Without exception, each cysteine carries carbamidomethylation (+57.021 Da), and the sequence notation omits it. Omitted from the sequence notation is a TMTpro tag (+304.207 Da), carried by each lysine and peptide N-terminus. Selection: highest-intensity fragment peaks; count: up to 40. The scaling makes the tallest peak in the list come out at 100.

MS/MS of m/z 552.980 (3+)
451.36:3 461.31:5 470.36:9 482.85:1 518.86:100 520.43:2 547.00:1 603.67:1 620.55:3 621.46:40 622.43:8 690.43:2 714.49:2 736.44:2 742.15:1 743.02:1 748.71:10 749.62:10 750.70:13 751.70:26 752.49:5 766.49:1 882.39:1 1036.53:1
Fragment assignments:
y(1)+	451.36
b(5)++	461.31
b(6)++	518.86
y(3)+	621.46
y(3)+ M+1	622.43
y(4)+	736.44
b(6)+	1036.53
Proposed peptide: AMREEN[Deamidated]GLK
Confidence: confident, 98%
Other possibilities: none found
Molecular formula: C58[13C]14H123N15[15N]4O22S; Intensity explained: 64%; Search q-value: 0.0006; Protein match: Glutamine synthetase (GLUL, P15104); Position in protein: 260-268; Organism: Homo sapiens; Measured neutral mass: 1655.918 Da

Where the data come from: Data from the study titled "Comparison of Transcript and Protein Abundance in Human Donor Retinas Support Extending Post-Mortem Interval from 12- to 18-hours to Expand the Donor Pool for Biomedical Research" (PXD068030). Sample: Homo sapiens. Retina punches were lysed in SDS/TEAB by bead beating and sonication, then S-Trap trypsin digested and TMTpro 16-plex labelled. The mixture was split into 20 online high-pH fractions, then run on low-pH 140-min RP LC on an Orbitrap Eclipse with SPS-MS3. Recorded for this sample: material: retina (macular punch inferior to fovea); mixed in multiplex: post-mortem interval 12 h and 18 h, 7 donors; fraction: high pH fraction 22% acetonitrile. The protease here was trypsin. The spectra come from Orbitrap Eclipse, and fragmentation was by CID. MS2 resolution: low (0.5 m/z tolerance).